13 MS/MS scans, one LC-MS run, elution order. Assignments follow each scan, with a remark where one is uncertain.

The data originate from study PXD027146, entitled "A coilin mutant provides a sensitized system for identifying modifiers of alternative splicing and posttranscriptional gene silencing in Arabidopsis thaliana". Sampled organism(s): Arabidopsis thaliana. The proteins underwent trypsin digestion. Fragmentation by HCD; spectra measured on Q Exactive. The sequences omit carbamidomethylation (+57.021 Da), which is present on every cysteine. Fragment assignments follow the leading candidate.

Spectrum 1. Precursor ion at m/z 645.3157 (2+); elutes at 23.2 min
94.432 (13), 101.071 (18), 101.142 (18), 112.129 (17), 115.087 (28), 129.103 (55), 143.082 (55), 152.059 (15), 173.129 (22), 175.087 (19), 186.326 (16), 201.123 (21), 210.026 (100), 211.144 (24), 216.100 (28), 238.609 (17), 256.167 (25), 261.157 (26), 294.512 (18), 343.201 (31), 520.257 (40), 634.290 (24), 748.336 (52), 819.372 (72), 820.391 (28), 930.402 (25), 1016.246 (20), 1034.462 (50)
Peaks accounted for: immonium Q (101.071) | a2 (115.087) | y1-H2O (129.103) | b2 (143.082) | internal-LS-CO (173.129) | internal-LS (201.123) | internal-SQ (216.100) | b3 (256.167) | y2 (261.157) | b4 (343.201) | y4 (520.257) | y5 (634.290) | y6 (748.336) | y7 (819.372) | y8-NH3 (930.402) | y9 (1034.462)
Plausible peptides:
- AALSQANNGW[Oxidation]NK | 0.75

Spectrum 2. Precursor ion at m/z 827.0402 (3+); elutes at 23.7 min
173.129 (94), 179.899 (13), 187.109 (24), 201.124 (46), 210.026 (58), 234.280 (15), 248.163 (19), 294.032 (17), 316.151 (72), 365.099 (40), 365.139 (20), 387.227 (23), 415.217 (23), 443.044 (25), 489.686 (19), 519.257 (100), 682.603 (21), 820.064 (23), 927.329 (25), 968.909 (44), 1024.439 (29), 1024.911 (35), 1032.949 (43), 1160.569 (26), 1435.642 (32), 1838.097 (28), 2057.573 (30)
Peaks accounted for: -
Plausible peptides: not identified

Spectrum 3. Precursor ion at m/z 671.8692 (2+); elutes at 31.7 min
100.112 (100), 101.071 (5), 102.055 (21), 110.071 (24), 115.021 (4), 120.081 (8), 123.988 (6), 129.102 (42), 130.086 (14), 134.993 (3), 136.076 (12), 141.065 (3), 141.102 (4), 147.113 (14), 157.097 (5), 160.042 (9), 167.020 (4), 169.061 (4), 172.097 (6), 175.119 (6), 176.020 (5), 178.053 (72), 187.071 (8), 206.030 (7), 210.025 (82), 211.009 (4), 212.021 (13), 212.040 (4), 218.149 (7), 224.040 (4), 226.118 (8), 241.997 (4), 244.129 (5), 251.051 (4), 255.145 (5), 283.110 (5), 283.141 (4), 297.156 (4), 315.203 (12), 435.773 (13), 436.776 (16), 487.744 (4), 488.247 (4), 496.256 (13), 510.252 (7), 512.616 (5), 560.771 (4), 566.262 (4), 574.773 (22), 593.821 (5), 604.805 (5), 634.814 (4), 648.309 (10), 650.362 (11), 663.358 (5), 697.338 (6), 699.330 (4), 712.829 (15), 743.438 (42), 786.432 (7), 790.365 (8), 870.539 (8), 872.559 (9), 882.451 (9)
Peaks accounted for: immonium Q (101.071) | immonium E (102.055) | a1 (129.102) | y1-NH3 (130.086) | y1 (147.113) | b1 (157.097) | y2 (218.149) | b2-H2O (226.118) | b2 (244.129) | b3-H2O (297.156) | y3 (315.203) | y11++ (593.821) | precursor-NH3++ (663.358) | y7 (786.432)
Plausible peptides:
- [Carbamyl]-LSANKELQTPAK | 0.65

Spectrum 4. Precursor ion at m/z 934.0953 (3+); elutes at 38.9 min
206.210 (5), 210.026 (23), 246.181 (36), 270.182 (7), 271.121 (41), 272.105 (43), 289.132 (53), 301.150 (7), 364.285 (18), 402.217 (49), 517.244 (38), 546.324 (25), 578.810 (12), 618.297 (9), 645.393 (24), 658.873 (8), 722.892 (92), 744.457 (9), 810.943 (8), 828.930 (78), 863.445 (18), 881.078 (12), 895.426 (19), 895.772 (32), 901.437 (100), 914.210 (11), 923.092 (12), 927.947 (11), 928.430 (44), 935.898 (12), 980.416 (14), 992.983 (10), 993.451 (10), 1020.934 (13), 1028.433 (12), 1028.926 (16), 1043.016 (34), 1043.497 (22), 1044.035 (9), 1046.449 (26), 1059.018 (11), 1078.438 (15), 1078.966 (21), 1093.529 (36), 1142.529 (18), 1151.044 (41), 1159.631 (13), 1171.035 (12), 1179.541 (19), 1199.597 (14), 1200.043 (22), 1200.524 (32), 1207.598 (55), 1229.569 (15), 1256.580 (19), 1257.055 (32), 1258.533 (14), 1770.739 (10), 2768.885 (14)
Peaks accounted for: y2 (246.181) | internal-AVV (270.182) | b2-H2O (271.121) | b2-NH3 (272.105) | b2 (289.132) | internal-VSN (301.150) | b3 (402.217) | b4 (517.244) | y5 (546.324) | b5 (618.297) | y6 (645.393) | y13++ (722.892) | y7 (744.457) | y15++ (828.930) | y16-H3PO4++ (863.445) | precursor-H3PO4+++ (901.437) | precursor-NH3+++ (928.430) | b17++ (1028.926) | y19-H3PO4++ (1043.016) | b9-H3PO4 (1046.449) | b18++ (1078.438) | y20-H3PO4++ (1093.529) | y20++ (1142.529) | y21-H3PO4++ (1151.044) | y11 (1159.631) | b21-H3PO4++ (1179.541) | y21++ (1200.043) | y22-H3PO4++ (1207.598) | y22++ (1256.580) | b11-H3PO4 (1258.533)
Plausible peptides:
- CKLDTTEES[Phospho]PDERENTAVVSNVVK | 0.98

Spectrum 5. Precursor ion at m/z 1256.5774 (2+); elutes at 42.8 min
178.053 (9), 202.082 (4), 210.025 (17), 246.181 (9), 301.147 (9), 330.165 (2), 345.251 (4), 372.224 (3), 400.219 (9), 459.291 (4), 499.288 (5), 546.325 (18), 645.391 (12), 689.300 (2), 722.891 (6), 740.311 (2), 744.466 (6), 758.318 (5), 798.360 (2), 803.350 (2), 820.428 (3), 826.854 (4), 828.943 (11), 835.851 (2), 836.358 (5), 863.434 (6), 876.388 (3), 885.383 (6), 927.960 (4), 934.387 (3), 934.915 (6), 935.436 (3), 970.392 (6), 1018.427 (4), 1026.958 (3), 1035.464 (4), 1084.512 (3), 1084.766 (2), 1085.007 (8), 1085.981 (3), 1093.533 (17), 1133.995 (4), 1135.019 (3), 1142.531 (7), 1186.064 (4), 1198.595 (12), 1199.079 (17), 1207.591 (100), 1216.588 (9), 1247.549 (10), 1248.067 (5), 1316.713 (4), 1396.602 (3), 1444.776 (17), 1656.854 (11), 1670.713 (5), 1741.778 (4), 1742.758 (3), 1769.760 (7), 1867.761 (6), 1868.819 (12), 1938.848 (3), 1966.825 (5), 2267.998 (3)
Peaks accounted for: internal-SN (202.082) | y2 (246.181) | b3 (330.165) | y3 (345.251) | internal-VVSN (400.219) | y4 (459.291) | y5 (546.325) | y6 (645.391) | b6 (689.300) | y13++ (722.891) | y7 (744.466) | b7-H3PO4 (758.318) | y15-NH3++ (820.428) | y15++ (828.943) | b15-H3PO4++ (835.851) | b15-H3PO4++ M+1 (836.358) | y16-H3PO4++ (863.434) | b16-H3PO4++ (885.383) | y17-H3PO4++ (927.960) | b16++ (934.387) | b17-H3PO4++ (934.915) | b9-H3PO4 (970.392) | b18-H2O++ (1018.427) | b19-H3PO4++ (1035.464) | b20-H3PO4++ (1085.007) | y20-H3PO4++ (1093.533) | b20++ (1133.995) | y20++ (1142.531) | precursor-H3PO4++ (1207.591) | precursor-NH3++ (1248.067) | y13 (1444.776) | y15 (1656.854) | b15-H3PO4 (1670.713) | b16-H3PO4 (1769.760) | b16 (1867.761) | b17 (1966.825)
Plausible peptides:
- LDTTEES[Phospho]PDERENTAVVSNVVK | 0.99

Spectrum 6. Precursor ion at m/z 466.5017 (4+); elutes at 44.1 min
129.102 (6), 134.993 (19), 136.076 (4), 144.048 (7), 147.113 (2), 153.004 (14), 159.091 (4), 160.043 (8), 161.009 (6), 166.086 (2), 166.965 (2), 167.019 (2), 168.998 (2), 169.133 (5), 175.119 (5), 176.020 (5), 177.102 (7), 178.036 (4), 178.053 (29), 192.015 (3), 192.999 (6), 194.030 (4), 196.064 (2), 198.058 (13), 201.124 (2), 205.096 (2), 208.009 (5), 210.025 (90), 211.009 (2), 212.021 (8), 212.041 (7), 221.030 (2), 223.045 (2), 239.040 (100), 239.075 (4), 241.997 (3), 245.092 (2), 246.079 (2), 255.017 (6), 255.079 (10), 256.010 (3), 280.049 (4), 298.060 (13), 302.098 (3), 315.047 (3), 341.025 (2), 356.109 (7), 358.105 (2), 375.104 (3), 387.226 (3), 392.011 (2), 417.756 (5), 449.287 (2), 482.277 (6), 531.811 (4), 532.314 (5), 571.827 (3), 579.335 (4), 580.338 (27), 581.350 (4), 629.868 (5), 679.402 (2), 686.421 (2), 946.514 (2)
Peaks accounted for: y1 (175.119) | a2 (177.102) | b2 (205.096) | y10+++ (387.226) | y7++ (417.756) | y4 (482.277) | y9++ (531.811) | y10-NH3++ (571.827) | y5 (579.335) | y10++ (580.338) | y11++ (629.868) | y12++ (679.402) | y8-NH3 (946.514)
Plausible peptides:
- GFGDEVVPVEVRPGHIR | 0.90

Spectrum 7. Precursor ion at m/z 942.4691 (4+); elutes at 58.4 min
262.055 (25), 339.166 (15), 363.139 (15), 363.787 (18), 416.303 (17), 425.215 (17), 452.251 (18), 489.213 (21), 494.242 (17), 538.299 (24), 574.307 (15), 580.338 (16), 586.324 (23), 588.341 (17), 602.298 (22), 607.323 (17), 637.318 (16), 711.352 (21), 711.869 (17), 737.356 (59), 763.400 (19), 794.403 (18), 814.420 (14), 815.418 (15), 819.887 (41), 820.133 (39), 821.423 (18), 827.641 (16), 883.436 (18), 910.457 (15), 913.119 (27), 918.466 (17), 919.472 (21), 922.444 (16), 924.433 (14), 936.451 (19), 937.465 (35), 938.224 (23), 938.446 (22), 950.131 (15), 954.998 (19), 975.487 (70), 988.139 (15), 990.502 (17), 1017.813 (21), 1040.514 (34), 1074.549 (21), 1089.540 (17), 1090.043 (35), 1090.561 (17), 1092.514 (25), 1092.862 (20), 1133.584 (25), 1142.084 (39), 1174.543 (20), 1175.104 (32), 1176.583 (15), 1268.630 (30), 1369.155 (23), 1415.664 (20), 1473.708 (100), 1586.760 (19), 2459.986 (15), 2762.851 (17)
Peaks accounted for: y3 (416.303) | b6-CH4SO (425.215) | b6 (489.213) | b7-CH4SO (538.299) | y5 (588.341) | b7 (602.298) | y14++ (737.356) | y7-NH3 (814.420) | y7-NH3 M+1 (815.418) | b10-NH3 (883.436) | y17-NH3++ (910.457) | y8 (918.466) | y8 M+1 (919.472) | y28+++ (936.451) | precursor-NH3++++ (937.465) | y9 (975.487) | y20++ (1040.514) | y10 (1074.549) | b24++ (1089.540) | y21++ (1090.043) | y23++ (1175.104) | b15-H2O (1268.630) | b16 (1415.664) | y14 (1473.708)
Plausible peptides:
- AGGVGM[Oxidation]ILANGASNGEGLVGDAHLIPACAVGSNEGDRIK picked at isotope +3 | 0.50
- AGGVGM[Oxidation]ILANGASN[Deamidated]GEGLVGDAHLIPACAVGSNEGDRIK picked at isotope +2 | 0.30
- AGGVGM[Oxidation]ILAN[Deamidated]GASNGEGLVGDAHLIPACAVGSNEGDRIK picked at isotope +2 | 0.10
The extra dalton could be deamidation or an isotope peak.

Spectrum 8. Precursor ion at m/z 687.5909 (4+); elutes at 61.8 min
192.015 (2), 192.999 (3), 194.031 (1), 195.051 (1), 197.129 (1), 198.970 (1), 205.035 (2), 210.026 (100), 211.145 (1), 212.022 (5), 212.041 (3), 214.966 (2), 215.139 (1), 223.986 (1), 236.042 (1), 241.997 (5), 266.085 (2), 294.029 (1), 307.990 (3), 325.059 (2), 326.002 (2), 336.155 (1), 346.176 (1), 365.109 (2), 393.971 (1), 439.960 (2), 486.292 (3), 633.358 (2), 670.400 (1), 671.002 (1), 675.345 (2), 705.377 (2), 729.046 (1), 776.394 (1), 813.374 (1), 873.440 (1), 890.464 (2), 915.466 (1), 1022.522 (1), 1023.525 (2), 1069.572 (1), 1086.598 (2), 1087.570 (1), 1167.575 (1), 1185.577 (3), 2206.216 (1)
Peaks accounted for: b3-H2O (346.176) | y4 (486.292) | y5 (633.358) | y7-NH3 (873.440) | y7 (890.464) | y9-NH3 (1069.572) | y9 (1086.598)
Plausible peptides:
- ISYYDPDSKMVTLM[Oxidation]PVQEFPIEK picked at isotope +1 | 0.35
- ISYYDPDSKM[Oxidation]VTLMPVQEFPIEK picked at isotope +1 | 0.20
The peaks do not settle the modification site.

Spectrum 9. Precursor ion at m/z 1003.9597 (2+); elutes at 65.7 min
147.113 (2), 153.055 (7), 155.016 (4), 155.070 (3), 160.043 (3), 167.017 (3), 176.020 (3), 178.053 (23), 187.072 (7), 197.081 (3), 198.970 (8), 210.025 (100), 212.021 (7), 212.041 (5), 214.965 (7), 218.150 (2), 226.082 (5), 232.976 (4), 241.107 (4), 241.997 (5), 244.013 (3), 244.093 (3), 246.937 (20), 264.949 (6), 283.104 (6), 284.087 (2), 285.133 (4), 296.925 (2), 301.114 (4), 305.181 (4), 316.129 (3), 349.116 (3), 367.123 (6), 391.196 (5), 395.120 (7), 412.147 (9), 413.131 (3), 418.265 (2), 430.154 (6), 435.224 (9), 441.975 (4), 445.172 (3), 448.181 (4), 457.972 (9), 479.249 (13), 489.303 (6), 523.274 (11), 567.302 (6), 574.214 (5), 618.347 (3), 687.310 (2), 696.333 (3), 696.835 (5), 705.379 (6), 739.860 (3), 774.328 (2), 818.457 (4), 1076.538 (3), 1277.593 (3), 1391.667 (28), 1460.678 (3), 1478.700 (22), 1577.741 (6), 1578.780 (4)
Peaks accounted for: y1 (147.113) | y2 (218.150) | b2-H2O (226.082) | b2 (244.093) | b3-H2O (283.104) | b3-NH3 (284.087) | b3 (301.114) | y3 (305.181) | b4-H2O (412.147) | b4-NH3 (413.131) | y4 (418.265) | b4 (430.154) | internal-PW[Dioxidation]E (445.172) | y5 (489.303) | internal-PW[Dioxidation]EE (574.214) | y6 (618.347) | y12++ (696.333) | y12++ M+1 (696.835) | y7 (705.379) | y13++ (739.860) | internal-PW[Dioxidation]EELS (774.328) | y8 (818.457) | y10 (1076.538) | y11-NH3 (1277.593) | y12 (1391.667) | y13-H2O (1460.678) | y13 (1478.700)
Plausible peptides:
- ENGEVSPW[Dioxidation]EELSEALSAK | 0.90

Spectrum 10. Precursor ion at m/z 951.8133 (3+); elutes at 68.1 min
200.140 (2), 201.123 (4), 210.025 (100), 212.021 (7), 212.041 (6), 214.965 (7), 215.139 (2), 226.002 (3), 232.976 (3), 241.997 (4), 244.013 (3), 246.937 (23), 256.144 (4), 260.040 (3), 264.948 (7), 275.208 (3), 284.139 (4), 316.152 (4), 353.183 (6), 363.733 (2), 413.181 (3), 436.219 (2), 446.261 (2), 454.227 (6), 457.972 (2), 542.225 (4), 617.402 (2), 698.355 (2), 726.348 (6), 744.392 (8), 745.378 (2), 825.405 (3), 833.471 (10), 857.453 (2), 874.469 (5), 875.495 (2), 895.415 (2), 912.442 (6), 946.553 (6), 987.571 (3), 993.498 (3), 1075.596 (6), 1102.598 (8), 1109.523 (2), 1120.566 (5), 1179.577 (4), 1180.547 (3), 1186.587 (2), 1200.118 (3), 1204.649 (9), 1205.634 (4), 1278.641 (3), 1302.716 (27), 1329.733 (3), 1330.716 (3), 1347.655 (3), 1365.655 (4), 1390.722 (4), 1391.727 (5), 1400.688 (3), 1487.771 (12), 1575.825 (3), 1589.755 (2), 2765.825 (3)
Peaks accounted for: -
Plausible peptides: not identified

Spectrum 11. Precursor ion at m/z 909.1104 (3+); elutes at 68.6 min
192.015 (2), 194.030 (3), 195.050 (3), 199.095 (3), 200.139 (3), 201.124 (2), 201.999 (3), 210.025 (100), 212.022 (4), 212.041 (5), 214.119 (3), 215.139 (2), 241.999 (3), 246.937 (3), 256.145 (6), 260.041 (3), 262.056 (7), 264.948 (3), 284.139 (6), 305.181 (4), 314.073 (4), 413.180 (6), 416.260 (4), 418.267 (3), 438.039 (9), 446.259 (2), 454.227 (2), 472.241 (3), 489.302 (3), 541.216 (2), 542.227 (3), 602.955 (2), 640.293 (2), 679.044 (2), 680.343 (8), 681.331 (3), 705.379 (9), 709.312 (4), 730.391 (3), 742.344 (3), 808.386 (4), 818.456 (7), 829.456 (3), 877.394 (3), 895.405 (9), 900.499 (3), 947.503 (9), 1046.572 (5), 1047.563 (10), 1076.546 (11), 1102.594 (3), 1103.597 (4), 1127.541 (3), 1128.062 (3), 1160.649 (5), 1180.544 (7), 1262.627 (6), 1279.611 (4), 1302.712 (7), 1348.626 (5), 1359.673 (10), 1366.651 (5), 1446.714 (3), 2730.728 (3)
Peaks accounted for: y2-H2O (200.139) | y2-NH3 (201.124) | a2 (215.139) | y3 (305.181) | internal-PWE (413.180) | y4 (418.267) | b4-H2O (454.227) | b4 (472.241) | y5 (489.302) | internal-PWEE (542.227) | y12++ (680.343) | y7 (705.379) | internal-PWEELS (742.344) | y8 (818.456) | y9 (947.503) | y10 (1076.546) | y21++ (1127.541) | b11 (1180.544) | y11 (1262.627) | b12 (1279.611) | b13-H2O (1348.626) | y12 (1359.673) | b13 (1366.651) | y13 (1446.714)
Plausible peptides:
- ELQTPAKEN[Ammonia-loss]GEVSPWEELSEALSAK | 0.65

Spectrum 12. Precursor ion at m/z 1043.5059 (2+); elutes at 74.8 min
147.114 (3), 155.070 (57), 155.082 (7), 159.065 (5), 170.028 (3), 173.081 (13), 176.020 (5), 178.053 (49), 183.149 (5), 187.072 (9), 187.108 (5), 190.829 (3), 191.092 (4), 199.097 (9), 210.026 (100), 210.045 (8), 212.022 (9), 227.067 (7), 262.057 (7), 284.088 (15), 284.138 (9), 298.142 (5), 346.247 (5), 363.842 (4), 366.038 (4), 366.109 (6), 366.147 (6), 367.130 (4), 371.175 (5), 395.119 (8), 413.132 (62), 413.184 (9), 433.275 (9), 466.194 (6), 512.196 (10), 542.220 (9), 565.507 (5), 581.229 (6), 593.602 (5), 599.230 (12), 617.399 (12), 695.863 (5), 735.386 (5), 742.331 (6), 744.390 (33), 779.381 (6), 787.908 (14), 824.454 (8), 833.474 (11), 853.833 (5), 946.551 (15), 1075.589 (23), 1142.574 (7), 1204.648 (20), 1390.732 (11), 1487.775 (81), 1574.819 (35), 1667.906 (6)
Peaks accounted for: y1 (147.114) | internal-GE (187.072) | internal-VS (187.108) | b2 (227.067) | b3 (284.088) | internal-PW (284.138) | y3 (346.247) | internal-SPW (371.175) | b4-H2O (395.119) | b4 (413.132) | internal-PWE (413.184) | y4 (433.275) | b5 (512.196) | b6-H2O (581.229) | b6 (599.230) | y6 (617.399) | y12++ (695.863) | y13-H2O++ (735.386) | y13++ (744.390) | y14-NH3++ (779.381) | y14++ (787.908) | y8 (833.474) | y9 (946.551) | y10 (1075.589) | y11 (1204.648) | y12 (1390.732) | y13 (1487.775) | y14 (1574.819)
Plausible peptides:
- EN[Ammonia-loss]GEVSPWEELSEALSAKK | 0.70

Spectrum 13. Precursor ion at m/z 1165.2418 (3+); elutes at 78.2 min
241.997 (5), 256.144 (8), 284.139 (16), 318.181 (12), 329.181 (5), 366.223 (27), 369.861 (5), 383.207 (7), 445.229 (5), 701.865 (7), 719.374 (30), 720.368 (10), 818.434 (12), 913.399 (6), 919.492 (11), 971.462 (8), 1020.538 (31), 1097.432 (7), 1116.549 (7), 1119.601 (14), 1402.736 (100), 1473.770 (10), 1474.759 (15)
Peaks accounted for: internal-PW-CO (256.144) | internal-PW (284.139) | b3 (318.181) | internal-TNL (329.181) | internal-PWV (383.207) | y13++ (701.865) | y7 (719.374) | y8 (818.434) | y9 (919.492) | y10 (1020.538) | y11 (1119.601) | y13 (1402.736) | y14 (1473.770)
Plausible peptides:
- GIFVSSSAGNEGPNGMSVTNLAPWVTTVGASTIDR picked at isotope +1 | 0.45
- GIFVSSSAGNEGPN[Deamidated]GMSVTNLAPWVTTVGASTIDR | 0.10
The extra dalton could be deamidation or an isotope peak.